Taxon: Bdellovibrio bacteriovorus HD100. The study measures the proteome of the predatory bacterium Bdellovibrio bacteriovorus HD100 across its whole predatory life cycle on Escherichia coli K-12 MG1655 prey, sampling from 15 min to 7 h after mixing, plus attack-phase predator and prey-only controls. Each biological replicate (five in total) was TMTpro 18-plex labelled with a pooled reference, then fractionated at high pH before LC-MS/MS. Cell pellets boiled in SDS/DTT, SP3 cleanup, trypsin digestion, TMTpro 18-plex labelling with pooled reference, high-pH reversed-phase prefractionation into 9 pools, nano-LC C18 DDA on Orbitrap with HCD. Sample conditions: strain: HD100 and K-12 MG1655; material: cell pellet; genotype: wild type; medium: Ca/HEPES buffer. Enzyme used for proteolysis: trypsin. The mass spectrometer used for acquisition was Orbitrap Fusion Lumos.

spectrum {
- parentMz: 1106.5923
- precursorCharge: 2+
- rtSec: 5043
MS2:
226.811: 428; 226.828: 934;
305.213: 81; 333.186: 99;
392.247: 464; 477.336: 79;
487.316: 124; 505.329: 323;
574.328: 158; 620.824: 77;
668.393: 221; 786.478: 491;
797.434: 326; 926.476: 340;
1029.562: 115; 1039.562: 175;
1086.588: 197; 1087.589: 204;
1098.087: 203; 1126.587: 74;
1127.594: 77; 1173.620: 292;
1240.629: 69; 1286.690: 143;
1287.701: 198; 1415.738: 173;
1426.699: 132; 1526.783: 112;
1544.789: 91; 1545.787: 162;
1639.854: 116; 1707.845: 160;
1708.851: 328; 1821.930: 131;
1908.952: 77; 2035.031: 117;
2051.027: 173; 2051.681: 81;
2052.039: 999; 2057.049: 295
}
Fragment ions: y3 +GTR at 333.186 | y5 +QL at 574.328 | y7 +VI at 786.478 | y10 +GAD at 1029.562 | y11 +G at 1086.588 | y12 +S at 1173.620 | y13 +L at 1286.690 | y14 +E at 1415.738 | y15 +E at 1544.789 | y16 +Y at 1707.845 | b1 +[TMTpro]-S at 392.247 | b2 +I at 505.329 | b3 +Y at 668.393 | b4 +E at 797.434 | b5 +E at 926.476 | b6 +L at 1039.562 | b7 +S at 1126.587 | b9 +GG at 1240.629 | b11 +AD at 1426.699 | y15-H2O at 1526.783 | b2-H2O at 487.316 | a2 at 477.336 | prec-NH3++ at 1098.087 | tag ion at 305.213 | y11 isotope at 1087.589 | b7 isotope at 1127.594 | y13 isotope at 1287.701 | y15 isotope at 1545.787
Candidate: [TMTpro]-SIYEELSGGADVIQLGTR (99%)
Mods: a TMTpro tag on the N-terminus; Theoretical neutral mass: 2211.1708 Da; Precursor error: -0.3 ppm; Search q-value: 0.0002; Protein match: Energy-dependent translational throttle protein EttA (ettA, Q6MNC7); Position in protein: 407-424; Species: Bdellovibrio bacteriovorus; Order taken from the database: A10-D11, V12-I13, Q14-L15, G16-R18